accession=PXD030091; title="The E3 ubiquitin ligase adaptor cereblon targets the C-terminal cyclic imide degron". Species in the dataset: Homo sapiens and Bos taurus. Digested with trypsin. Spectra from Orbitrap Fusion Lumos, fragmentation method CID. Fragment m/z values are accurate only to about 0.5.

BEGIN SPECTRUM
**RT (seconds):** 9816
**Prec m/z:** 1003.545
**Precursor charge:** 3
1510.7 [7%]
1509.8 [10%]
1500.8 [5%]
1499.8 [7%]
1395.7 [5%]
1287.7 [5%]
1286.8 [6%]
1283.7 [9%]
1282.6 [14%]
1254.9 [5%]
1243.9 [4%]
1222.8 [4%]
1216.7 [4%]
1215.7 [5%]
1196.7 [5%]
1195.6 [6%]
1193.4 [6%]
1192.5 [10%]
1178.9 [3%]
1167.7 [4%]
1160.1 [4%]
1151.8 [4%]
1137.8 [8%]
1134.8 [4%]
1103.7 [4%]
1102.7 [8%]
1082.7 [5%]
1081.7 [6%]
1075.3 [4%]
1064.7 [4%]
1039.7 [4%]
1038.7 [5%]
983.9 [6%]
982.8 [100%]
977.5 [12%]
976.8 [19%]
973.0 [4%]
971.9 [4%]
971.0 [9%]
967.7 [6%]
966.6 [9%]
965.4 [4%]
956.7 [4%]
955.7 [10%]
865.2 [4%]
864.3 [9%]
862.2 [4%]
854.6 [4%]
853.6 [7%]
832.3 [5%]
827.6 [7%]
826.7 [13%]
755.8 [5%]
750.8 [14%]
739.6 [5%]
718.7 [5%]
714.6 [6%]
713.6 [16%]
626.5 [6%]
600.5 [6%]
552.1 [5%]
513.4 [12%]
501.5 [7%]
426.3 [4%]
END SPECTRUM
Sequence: (tmt)-GVDVIIEM(ox)LANVNLSNDLNLLSHGGR - very likely, 90%
Elemental formula: C126[13C]4H219N36[15N]O42S
Intensity explained: 54%
Cleavages seen: 19 of 25
Source protein: Zeta-crystallin (CRYZ, O97764)
Location: 217-242
Protein's organism: Bos taurus
Fragment matches:
426.3 y4+
513.4 y5+
626.5 y6+
739.6 y7+
853.6 y8+
966.6 y9+
1081.7 y10+
1195.6 y11+
1282.6 y12+
1395.7 y13+
1509.8 y14+
755.8 y14++
862.2 y16++
1254.9 y23++
501.5 b3+
600.5 b4+
713.6 b5+
826.7 b6+
955.7 b7+
1102.7 b8+
1215.7 b9+
1286.8 b10+
1499.8 b12+
750.8 b12++
864.3 b14++
1192.5 b20++
714.6 b5+ M+1
827.6 b6+ M+1
854.6 y8+ M+1
956.7 b7+ M+1
967.7 y9+ M+1
1082.7 y10+ M+1
1103.7 b8+ M+1
1196.7 y11+ M+1
1216.7 b9+ M+1
1283.7 y12+ M+1
1287.7 b10+ M+1
1500.8 b12+ M+1
1510.7 y14+ M+1